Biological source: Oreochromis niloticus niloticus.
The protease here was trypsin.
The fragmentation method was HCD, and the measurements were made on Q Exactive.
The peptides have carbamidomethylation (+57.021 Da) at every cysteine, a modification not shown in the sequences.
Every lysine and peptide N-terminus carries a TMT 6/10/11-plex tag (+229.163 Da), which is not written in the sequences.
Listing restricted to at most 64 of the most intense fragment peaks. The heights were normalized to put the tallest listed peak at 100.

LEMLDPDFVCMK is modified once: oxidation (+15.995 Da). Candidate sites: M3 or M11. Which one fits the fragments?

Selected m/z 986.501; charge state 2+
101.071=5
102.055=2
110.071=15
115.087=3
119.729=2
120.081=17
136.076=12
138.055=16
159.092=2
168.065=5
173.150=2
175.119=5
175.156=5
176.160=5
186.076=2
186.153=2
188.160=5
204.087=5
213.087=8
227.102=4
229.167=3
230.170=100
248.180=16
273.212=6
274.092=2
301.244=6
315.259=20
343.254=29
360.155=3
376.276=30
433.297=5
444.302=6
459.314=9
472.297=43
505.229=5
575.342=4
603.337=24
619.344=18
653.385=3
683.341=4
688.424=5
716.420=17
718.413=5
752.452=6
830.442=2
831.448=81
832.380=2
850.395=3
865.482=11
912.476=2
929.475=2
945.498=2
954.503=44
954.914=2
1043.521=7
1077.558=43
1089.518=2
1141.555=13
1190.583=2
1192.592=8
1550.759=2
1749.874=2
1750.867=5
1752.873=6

The site that agrees with b_3+ at 603.337, b_4+ at 716.420 and b_5+ at 831.448 is M11 and not M3. The site turns out to be M11: LEMLDPDFVCM[Oxidation]K.

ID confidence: high, 99%
Fragment annotation: 230.17 (whole tag); 831.45 (b_5+); 954.50 (p-CH4SO++); 472.30 (b_2+); 1077.56 (y_7-CH4SO+); 376.28 (y_1+); 343.25 (b_1+); 603.34 (b_3+); 315.26 (a_1+); 619.34 (y_3-CH4SO+); 716.42 (b_4+); 120.08 (imm. F); 1141.56 (y_7+); 865.48 (y_5-CH4SO+); 459.31 (y_2-CH4SO+); 1192.59 (y_8-CH4SO+); 213.09 (DP internal); 1043.52 (b_7+); 444.30 (a_2+); 688.42 (a_4+); 718.41 (y_4-CH4SO+); 575.34 (a_3+); 683.34 (y_3+); 360.16 (MLD internal); 929.48 (y_5+); 102.06 (imm. E)